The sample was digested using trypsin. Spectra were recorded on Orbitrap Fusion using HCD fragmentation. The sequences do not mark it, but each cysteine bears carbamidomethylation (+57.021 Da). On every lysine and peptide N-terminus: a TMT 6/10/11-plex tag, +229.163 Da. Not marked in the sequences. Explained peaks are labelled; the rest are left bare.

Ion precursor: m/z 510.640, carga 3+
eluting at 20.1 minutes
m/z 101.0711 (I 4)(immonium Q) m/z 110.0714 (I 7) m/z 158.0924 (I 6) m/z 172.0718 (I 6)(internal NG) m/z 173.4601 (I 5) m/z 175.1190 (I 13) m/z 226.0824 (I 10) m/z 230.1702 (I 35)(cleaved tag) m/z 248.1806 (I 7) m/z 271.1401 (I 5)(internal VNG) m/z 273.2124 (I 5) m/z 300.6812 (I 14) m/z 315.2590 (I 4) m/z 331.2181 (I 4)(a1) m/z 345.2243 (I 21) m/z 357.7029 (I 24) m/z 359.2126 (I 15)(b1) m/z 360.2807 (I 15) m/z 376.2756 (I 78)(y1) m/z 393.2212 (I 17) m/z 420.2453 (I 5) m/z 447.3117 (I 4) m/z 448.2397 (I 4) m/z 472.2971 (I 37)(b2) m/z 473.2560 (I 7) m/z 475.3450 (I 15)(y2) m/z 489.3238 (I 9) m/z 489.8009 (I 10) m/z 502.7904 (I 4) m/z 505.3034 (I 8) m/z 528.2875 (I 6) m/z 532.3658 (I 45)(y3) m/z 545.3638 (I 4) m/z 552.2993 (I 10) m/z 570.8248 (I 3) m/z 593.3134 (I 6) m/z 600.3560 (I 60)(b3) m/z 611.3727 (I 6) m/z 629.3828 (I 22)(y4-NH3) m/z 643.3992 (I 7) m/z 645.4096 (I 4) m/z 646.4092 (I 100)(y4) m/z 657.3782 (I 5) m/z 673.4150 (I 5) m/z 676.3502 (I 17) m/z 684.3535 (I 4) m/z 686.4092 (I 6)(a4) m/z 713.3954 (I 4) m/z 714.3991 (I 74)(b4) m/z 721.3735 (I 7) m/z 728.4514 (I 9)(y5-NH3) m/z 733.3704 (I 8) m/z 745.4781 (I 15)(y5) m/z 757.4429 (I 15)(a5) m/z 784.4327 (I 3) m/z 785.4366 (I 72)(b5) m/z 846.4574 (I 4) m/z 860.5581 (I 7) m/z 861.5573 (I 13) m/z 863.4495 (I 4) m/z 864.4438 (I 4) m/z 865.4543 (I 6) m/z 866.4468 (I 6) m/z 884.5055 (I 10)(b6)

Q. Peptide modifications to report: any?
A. None.

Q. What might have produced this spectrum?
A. EIQNAVNGVK (99%)

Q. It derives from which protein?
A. Clusterin (CLU, P10909), residues 45 to 54.

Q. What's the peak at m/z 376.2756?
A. m/z 376.2756 = y1; the last residue (K), charge 1+.

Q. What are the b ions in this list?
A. b1, b2, b3, b4, b5 and b6.